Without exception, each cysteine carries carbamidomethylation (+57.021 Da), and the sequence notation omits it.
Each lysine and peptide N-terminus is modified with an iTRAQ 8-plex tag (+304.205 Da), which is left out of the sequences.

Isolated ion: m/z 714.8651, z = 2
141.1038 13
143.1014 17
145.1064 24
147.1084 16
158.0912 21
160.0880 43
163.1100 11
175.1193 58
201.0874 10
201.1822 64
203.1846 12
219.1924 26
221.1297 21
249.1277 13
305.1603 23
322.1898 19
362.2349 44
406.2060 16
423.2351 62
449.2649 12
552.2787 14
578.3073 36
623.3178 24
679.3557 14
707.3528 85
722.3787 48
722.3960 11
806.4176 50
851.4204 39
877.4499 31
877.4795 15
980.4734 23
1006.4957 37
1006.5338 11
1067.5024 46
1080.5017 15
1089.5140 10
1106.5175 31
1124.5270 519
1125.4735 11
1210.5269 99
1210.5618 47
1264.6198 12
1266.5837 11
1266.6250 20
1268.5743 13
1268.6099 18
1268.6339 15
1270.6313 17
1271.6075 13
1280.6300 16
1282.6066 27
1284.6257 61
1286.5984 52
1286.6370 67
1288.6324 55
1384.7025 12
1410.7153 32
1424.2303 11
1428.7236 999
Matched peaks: 175.12 = y1 +R, 322.19 = y2 +F, 423.24 = y3 +T, 552.28 = y4 +E, 623.32 = y5 +A, 722.38 = y6 +V, 851.42 = y7 +E, 980.47 = y8 +E, 1067.50 = y9 +S, 362.23 = b1 +G, 449.26 = b2 +S, 578.31 = b3 +E, 707.35 = b4 +E, 806.42 = b5 +V, 877.45 = b6 +A, 1006.50 = b7 +E, 158.09 = y1-NH3, 305.16 = y2-NH3, 406.21 = y3-NH3, 679.36 = a4, 1428.72 = precursor
Best candidate: GSEEVAETFR
Confidence in the match: firm, 99%
Modified residues: only the fixed ones
Formula: C54[13C]7H97N16[15N]O22
Monoisotopic mass: 1427.7199 Da
Mass error: -3.0 ppm
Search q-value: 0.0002
From protein: Branched-chain-amino-acid aminotransferase, cytosolic (Bcat1, P24288)
Order taken from the database: none

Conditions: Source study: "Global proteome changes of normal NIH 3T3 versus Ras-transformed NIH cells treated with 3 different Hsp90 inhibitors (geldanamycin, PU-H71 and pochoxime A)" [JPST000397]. Origin (species): Mus musculus. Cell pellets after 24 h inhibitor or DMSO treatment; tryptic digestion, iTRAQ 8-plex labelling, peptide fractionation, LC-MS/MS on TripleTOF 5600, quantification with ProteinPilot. Sample details: material: cultured fibroblast cells; time: 24 h treatment; medium: DMEM with 10% fetal bovine serum; mixed in run: normal NIH-3T3 and Ras-transformed NIH-3T3 cells treated with vehicle (DMSO), geldanamycin, PU-H71 or pochoxime A. The protease used was trypsin. Tandem mass spectra were obtained on TripleTOF 5600.